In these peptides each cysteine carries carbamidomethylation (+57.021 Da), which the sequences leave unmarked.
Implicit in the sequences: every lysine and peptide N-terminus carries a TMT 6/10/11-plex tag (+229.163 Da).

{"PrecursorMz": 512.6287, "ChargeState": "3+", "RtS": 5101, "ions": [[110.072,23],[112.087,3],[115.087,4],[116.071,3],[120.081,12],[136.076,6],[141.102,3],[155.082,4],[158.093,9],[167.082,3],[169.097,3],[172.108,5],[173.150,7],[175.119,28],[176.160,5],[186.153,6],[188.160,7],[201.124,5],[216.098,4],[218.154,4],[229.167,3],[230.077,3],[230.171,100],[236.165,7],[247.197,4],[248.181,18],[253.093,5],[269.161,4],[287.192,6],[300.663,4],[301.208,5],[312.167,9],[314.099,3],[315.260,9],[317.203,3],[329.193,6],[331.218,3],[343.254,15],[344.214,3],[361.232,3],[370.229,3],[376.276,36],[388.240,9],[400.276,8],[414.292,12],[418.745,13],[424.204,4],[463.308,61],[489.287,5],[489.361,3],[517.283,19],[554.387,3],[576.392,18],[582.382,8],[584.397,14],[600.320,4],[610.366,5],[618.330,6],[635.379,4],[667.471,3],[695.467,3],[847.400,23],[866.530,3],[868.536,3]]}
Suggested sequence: GTETNDLISK (confidence 99%)
Modifications: only the fixed ones | Molecular formula: C60[13C]8H116N14[15N]2O23 | Error: +2.2 ppm | Matched intensity: 47% | Protein's organism: Emiliania huxleyi | Precursor neutral mass: 1534.864 Da
Fragment annotation:
230.171 whole tag
463.308 y2
376.276 y1
847.400 b6
517.283 b3
576.392 y3
388.240 b2
618.330 b4
287.192 b1
489.287 a3
600.320 b4-H2O
370.229 b2-H2O

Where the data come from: Source species: Emiliania huxleyi. Enzyme: trypsin. Run on Q Exactive HF, fragmented with HCD.